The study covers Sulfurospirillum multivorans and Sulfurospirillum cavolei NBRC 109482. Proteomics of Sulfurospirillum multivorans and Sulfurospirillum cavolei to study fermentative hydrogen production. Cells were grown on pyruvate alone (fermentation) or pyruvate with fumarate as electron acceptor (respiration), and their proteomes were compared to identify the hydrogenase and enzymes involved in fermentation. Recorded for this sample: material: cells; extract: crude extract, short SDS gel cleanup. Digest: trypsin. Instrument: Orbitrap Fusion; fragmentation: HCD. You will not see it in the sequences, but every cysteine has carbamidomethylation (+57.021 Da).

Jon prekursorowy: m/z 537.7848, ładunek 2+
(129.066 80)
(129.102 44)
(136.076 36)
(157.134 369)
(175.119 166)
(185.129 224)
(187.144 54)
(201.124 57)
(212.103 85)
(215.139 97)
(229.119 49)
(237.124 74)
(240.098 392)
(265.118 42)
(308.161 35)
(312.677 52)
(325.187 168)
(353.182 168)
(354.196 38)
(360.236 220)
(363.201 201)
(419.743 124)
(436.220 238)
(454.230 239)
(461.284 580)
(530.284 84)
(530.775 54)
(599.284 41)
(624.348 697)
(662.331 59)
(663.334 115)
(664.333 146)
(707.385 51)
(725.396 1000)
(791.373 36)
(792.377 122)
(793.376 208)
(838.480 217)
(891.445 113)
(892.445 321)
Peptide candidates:
1. AIVEGQCGIK, highly likely, 90%
Molecular formula: C45H79N13O15S | Explained intensity: 10% | Bond coverage: 3 of 9 | Taxon: Sulfurospirillum multivorans | Order not fixed by the main ion series: A1-I2, G5-K10
Peaks accounted for:
- 129.102: y1-H2O
- 157.134: a2
- 185.129: b2
- 662.331: y6
- 791.373: y7